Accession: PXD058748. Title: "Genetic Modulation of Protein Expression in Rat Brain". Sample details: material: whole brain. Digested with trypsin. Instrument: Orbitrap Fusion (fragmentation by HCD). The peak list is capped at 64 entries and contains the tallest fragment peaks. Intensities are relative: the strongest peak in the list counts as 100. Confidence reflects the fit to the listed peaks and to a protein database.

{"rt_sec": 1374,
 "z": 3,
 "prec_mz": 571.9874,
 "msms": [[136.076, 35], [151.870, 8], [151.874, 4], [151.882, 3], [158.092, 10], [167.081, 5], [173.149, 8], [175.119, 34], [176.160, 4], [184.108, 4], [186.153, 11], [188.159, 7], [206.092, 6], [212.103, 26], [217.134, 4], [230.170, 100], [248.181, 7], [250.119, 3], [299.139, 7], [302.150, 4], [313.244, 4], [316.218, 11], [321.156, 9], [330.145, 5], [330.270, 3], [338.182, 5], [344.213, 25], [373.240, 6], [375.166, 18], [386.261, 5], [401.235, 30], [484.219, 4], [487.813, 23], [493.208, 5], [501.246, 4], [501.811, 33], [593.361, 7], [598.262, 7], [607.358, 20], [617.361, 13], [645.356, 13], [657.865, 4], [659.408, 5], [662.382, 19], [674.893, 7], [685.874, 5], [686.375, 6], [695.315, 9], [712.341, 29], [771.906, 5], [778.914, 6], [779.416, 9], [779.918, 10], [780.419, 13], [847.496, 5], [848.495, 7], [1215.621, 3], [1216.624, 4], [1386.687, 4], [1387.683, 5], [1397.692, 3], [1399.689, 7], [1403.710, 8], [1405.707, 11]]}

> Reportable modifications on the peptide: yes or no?
Yes - a TMT 6/10/11-plex tag on the N-terminus and a TMT 6/10/11-plex tag on K5.

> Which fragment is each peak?
175.119 = y_1 +R | 338.182 = y_2 +Y | 501.246 = y_3 +Y | 712.341 = y_5 +PN | 685.874 = y_9^2 | 344.213 = b_1 +(+229.16)-N | 401.235 = b_2 +G | 645.356 = b_4 +PF | 501.811 = b_5^2 +K(+229.16) | 607.358 = b_7^2 +PN | 158.092 = y_1-17 | 321.156 = y_2-17 | 484.219 = y_3-17 | 598.262 = y_4-17 | 695.315 = y_5-17 | 316.218 = a_1 | 373.240 = a_2 | 617.361 = a_4 | 184.108 = internal PN-28 | 212.103 = internal PN | 302.150 = internal GPF | 375.166 = internal PNY | 659.408 = internal GPFK(+229.16) | 136.076 = imm(Y) | 230.170 = cleaved tag | 686.375 = y_9^2 iso1

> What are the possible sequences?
{"(+229.16)-NGPFK(+229.16)PNYYR": "very strong"}